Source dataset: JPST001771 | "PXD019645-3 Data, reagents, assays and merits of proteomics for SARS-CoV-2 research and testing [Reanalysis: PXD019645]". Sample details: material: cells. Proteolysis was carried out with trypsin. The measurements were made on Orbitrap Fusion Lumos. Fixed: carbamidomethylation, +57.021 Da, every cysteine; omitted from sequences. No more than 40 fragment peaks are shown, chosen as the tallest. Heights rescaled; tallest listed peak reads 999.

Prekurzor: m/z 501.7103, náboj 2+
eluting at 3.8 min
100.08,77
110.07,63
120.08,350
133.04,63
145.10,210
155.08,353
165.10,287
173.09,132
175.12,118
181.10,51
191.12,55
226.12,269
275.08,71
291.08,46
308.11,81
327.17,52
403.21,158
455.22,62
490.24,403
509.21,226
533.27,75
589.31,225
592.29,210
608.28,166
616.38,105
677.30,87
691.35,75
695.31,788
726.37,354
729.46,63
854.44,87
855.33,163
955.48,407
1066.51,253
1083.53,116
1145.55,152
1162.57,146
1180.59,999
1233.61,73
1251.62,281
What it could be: {"FCSVSCSR": "99%"}
Mods: only the fixed ones
Chemical formula: C39H63N13O14S2
Calculated mass: 1001.4059 Da
Mass error: +0.2 ppm
Explained intensity: 24%
Bond coverage: 4 of 7
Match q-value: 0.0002
Observed mass: 1001.406 Da
Fragment annotation: imm F (120.08) | imm C(cam) (133.04) | y(1) (175.12) | b(2) (308.11) | y(4) (509.21) | y(5) (608.28) | y(6)-H2O (677.30) | y(6) (695.31)